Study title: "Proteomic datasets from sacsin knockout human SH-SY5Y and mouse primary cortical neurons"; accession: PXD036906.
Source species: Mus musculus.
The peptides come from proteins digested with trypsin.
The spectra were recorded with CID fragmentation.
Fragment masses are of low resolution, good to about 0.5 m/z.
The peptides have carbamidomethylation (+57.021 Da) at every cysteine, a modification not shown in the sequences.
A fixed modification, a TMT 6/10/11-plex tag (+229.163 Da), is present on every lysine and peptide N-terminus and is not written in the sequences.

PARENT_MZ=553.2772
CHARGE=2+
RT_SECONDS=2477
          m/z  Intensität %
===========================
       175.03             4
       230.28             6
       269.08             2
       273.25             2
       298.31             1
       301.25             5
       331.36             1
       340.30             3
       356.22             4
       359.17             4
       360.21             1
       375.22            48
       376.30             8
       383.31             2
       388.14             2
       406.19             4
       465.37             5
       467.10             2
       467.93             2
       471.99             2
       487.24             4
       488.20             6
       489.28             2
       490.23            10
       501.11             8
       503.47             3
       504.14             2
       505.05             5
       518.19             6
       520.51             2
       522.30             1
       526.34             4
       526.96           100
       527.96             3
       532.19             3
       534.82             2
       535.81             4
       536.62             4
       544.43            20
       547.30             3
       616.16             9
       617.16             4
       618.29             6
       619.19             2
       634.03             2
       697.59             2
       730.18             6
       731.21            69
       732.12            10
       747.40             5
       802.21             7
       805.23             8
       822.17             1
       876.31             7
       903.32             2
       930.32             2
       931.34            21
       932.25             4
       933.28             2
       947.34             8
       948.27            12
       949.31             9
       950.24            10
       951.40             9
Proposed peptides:
1. AWEDAER, probability 99%
Cleavages seen: 6 of 6
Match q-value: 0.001
Species: Mus musculus
Identified fragments: 731.21 -> b4, 375.22 -> y3, 931.34 -> b6, 544.43 -> p-H2O^2, 732.12 -> b4+i, 490.23 -> y4, 616.16 -> b3, 376.30 -> y3+i, 805.23 -> y6, 802.21 -> b5, 175.03 -> y1, 932.25 -> b6+i, 487.24 -> b2, 617.16 -> b3+i, 273.25 -> a1